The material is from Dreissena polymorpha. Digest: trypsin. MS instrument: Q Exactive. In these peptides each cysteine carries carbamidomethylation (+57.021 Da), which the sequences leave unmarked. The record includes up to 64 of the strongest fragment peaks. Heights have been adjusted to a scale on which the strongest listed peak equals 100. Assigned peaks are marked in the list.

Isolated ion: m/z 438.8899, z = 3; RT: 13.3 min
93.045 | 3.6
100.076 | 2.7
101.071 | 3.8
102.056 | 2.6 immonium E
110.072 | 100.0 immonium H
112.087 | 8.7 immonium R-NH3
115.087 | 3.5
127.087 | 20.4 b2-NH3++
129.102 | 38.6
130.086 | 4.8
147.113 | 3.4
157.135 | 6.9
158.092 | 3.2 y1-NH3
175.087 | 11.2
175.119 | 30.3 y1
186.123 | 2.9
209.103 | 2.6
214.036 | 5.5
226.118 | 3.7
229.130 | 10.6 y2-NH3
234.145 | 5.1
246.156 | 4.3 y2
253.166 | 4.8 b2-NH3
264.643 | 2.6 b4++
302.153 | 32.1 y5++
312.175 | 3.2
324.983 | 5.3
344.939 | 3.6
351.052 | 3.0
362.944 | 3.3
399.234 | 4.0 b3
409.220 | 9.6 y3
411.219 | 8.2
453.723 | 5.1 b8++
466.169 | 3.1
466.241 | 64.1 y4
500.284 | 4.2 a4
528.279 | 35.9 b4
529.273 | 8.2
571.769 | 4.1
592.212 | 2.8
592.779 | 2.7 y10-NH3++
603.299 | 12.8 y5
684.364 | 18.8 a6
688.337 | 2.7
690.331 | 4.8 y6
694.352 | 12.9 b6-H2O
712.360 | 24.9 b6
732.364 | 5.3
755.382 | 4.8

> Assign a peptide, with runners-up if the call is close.
IREEPSHGYAR
Est. probability: 0.99

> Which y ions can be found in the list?
y1, y2, y3, y4, y5 and y6.

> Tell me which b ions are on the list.
b3, b4, b6 and b8.

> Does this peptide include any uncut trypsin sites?
The missed-cleavage count is 1, with no cut after R2.